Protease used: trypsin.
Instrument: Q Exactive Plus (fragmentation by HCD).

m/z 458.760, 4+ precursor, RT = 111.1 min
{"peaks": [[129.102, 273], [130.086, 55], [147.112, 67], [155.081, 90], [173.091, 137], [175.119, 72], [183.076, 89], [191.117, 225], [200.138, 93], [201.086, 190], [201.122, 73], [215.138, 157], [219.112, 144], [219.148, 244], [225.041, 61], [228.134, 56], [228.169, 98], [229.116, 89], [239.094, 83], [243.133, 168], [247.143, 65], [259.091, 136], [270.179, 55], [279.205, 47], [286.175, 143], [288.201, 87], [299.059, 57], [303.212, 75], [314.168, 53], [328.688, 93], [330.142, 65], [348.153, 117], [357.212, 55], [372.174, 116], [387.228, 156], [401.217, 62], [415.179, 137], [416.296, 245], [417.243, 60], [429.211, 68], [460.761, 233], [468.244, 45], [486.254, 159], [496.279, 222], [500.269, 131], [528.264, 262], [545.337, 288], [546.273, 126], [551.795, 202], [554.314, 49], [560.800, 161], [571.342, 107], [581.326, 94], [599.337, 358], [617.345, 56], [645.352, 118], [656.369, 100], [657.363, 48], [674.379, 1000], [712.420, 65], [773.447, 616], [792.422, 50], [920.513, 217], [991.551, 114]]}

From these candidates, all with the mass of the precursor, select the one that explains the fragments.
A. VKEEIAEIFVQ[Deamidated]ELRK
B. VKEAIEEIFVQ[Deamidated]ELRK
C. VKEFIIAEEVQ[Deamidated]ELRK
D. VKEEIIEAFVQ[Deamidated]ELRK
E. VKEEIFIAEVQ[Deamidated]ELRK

Selected: D, VKEEIIEAFVQ[Deamidated]ELRK. Matched fragment ions of the b and y series: 14 for A, 11 for B, 10 for C, 18 for D and 12 for E.

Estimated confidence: secure, 99%
Interpreted peaks: 129.102 y1-18; 130.086 y1-17; 147.112 y1; 173.091 int. EA-28; 183.076 int. EA-18; 191.117 int. AF-28; 200.138 y3-17(2+); 201.086 int. EA; 201.122 int. VQ[Deamidated]-28; 215.138 int. EI-28; 219.112 int. AF; 219.148 int. FV-28; 228.169 b2; 229.116 int. VQ[Deamidated]; 243.133 int. EI; 247.143 int. FV; 259.091 int. EE; 303.212 y2; 314.168 int. IEA; 328.688 y5-18(2+); 330.142 int. EAF-18; 348.153 int. EAF; 357.212 b3; 372.174 int. EEI; 387.228 y6(2+); 416.296 y3; 460.761 y7(2+); 468.244 b4-18; 486.254 b4; 496.279 y8(2+); 500.269 int. KEEI; 545.337 y4; 551.795 y9-18(2+); 560.800 y9(2+); 571.342 a5; 581.326 b5-18; 599.337 b5; 617.345 y10(2+); 656.369 y5-18; 674.379 y5; 712.420 b6; 773.447 y6; 920.513 y7; 991.551 y8